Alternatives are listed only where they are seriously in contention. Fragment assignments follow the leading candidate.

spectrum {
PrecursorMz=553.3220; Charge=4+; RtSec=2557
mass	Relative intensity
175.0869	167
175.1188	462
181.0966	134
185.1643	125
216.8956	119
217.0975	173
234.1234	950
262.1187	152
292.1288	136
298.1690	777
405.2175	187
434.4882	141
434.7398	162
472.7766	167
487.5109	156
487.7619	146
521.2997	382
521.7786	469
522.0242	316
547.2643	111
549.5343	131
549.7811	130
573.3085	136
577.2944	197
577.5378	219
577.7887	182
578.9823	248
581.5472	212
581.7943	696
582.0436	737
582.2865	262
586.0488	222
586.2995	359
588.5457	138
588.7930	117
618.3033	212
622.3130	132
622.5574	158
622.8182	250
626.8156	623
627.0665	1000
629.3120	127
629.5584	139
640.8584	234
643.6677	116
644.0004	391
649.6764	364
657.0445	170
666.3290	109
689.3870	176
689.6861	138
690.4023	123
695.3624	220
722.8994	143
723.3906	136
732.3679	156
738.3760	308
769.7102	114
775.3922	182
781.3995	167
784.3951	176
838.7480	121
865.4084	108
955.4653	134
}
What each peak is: 175.12 y1 | 472.78 y9 2+ | 521.30 y10 2+ | 640.86 y13 2+ | 657.04 y20 3+ | 689.39 y14 2+
Proposed peptide: AAVGPARLPPPAAPPPAPPPGRR [0.90]
Mods: none | Theoretical neutral mass: 2209.2596 Da | Error: -0.3 ppm | Explained intensity: 10% | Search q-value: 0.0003 | From protein: FMR1 autosomal homolog 2 (Fxr2, A0A991EKZ2) | Protein's organism: Mus musculus | Observed mass: 2209.259 Da | Order taken from the database: A1-V3, G4-P9, P11-A13, P15-R22

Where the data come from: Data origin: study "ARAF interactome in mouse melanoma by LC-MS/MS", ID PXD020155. Sample organism: Mus musculus. Experimental condition: strain: NRAS-mutated mouse melanoma cells; material: cultured melanoma cells; medium: HAM F-12 with 10% fetal bovine serum; extract: anti-ARAF immunoprecipitation, on-bead tryptic digest. Proteolytic enzyme: trypsin. Instrument = Q Exactive HF-X; fragmentation = HCD.